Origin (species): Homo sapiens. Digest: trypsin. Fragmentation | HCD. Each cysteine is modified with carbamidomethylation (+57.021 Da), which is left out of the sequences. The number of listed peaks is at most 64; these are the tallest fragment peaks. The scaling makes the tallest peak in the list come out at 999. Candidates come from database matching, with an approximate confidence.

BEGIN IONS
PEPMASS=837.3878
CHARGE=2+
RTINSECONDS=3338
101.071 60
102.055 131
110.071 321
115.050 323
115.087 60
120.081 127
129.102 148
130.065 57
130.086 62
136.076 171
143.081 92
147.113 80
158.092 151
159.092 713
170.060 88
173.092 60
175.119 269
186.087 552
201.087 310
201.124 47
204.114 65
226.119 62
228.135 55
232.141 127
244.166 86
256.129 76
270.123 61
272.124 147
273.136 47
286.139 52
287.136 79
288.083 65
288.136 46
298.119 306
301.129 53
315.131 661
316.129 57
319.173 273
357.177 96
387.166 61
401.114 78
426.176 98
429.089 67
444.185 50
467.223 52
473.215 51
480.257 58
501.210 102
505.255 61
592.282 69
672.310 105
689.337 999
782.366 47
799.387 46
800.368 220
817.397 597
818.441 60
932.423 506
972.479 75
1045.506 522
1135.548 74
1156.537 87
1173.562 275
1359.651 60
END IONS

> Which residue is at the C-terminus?
Arginine, R.

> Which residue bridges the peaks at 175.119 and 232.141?
The step is 57.022; glycine (G) has residue mass 57.021 and matches it.

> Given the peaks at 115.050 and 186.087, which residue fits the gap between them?
With a residue mass of 71.037, alanine (A) matches the gap of 71.037.

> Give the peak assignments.
101.071 imm Q, 102.055 imm E, 115.050 b1+, 158.092 a2+, 159.092 imm W, 173.092 internal-AE-CO, 175.119 y1+, 186.087 b2+, 201.087 internal-AE, 226.119 internal-QP, 232.141 y2+, 287.136 a3+, 288.136 internal-EW-CO, 298.119 internal-EW-H2O, 315.131 b3+, 316.129 internal-EW, 319.173 y3+, 357.177 internal-QLD, 387.166 internal-AEW, 426.176 internal-EWQ-H2O, 444.185 internal-EWQ, 473.215 a4+, 501.210 b4+, 505.255 y4+, 592.282 y5+, 672.310 y6-NH3+, 689.337 y6+, 799.387 y7-H2O+, 800.368 y7-NH3+, 817.397 y7+, 932.423 y8+, 1045.506 y9+, 1156.537 y10-NH3+, 1173.562 y10+, 1359.651 y11+

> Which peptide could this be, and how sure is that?
1. [Carbamyl]-AAEWQLDQPSWSGR (confident)

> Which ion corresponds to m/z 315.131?
The peak at m/z 315.131 is assigned to b3+, which represents the first 3 residues (AAE), charge 1+.

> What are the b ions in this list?
b1, b2, b3 and b4.